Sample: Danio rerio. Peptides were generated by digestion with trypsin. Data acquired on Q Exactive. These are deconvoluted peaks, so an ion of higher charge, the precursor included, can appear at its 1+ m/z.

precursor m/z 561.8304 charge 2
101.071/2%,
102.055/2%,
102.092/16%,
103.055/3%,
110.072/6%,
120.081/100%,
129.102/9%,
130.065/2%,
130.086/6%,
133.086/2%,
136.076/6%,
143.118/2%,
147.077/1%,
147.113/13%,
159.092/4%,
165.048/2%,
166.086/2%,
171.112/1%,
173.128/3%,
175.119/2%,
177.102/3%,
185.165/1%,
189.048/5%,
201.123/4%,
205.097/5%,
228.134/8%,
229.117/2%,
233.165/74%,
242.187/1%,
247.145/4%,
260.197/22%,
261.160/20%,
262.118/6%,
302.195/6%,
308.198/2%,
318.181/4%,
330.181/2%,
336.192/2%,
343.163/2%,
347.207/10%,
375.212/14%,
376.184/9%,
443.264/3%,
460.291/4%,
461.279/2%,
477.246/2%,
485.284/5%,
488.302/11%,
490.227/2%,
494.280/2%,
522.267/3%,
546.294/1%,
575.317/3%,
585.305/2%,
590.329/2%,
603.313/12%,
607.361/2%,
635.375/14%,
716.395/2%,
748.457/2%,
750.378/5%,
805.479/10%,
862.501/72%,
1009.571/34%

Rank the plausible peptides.
IFGGLFLDIK
How sure: very strong

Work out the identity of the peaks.
120.08 [immonium F] | 129.10 [y1-H2O] | 130.09 [y1-NH3] | 143.12 [internal-GL-CO] | 147.11 [y1] | 171.11 [internal-GL] | 177.10 [internal-FG-CO] | 201.12 [internal-LD-CO] | 205.10 [internal-FG] | 228.13 [internal-GGL] | 229.12 [internal-LD] | 233.17 [a2] | 242.19 [y2-H2O] | 260.20 [y2] | 261.16 [b2] | 262.12 [internal-FGG] | 318.18 [b3] | 376.18 [internal-FLD] | 488.30 [y4] | 635.38 [y5] | 748.46 [y6] | 805.48 [y7] | 862.50 [y8] | 1009.57 [y9]